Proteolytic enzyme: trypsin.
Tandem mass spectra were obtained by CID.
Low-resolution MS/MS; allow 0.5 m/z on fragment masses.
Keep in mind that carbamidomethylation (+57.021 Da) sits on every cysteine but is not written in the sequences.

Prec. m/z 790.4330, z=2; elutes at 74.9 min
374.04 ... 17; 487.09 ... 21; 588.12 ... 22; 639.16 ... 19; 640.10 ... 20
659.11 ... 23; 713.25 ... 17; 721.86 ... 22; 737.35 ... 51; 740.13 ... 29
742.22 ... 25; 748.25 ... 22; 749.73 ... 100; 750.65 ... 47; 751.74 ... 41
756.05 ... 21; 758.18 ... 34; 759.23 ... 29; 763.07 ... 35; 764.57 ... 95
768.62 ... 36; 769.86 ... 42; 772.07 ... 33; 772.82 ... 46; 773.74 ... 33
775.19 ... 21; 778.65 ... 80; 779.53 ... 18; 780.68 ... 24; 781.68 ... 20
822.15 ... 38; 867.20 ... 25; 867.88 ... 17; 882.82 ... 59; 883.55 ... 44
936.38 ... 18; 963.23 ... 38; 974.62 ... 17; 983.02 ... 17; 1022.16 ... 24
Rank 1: ESEVLSLYATIINK (prob. 90%)
Formula: C71H118N16O24
Precursor error: +0.6 ppm
Intensity explained: 16%
Bonds covered: 6 of 13
Precursor neutral mass: 1578.851 Da
Peak identities:
y3: 374.04
y4: 487.09
y5: 588.12
y6: 659.11
y7: 822.15
y9: 1022.16
b7: 758.18
b7-H2O: 740.13